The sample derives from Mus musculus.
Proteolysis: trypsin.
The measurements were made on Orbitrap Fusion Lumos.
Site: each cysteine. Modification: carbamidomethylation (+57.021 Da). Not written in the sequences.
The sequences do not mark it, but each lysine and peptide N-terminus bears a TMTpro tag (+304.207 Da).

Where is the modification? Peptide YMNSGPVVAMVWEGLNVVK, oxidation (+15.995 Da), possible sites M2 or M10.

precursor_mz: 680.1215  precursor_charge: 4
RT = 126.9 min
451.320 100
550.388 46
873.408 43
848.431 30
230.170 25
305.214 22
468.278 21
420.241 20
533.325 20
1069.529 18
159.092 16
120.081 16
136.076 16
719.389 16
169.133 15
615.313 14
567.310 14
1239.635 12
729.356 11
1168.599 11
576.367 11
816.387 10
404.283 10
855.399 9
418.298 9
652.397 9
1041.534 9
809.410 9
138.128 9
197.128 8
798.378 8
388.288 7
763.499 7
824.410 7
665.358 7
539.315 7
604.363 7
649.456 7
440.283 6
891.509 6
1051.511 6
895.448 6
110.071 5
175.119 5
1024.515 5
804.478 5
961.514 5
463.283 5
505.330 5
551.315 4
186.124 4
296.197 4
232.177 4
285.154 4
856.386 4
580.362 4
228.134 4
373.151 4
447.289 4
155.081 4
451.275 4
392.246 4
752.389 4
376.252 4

b2 at 615.313, b5 at 873.408 and b7 at 1069.529 can be explained by M2 but not by M10. The site is M2, and the peptide is written YM[+15.9949]NSGPVVAMVWEGLNVVK.

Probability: 99%
Fragment ions:
451.320 y1
550.388 y2
873.408 b5
305.214 whole tag
468.278 b1
1069.529 b7
159.092 immonium W
136.076 immonium Y
169.133 int. PV-CO
615.313 b2
1239.635 b9
729.356 b3
1168.599 b8
816.387 b4
855.399 b5-H2O
1041.534 a7
809.410 b5-CH4SO
197.128 int. PV
798.378 b4-H2O
763.499 y4
665.358 b3-CH4SO
649.456 y3
440.283 a1
1051.511 b7-H2O
551.315 b2-CH4SO
296.197 int. PVV
285.154 int. GLN
856.386 b5-NH3
228.134 int. LN
373.151 int. WEG
155.081 int. GP
752.389 b4-CH4SO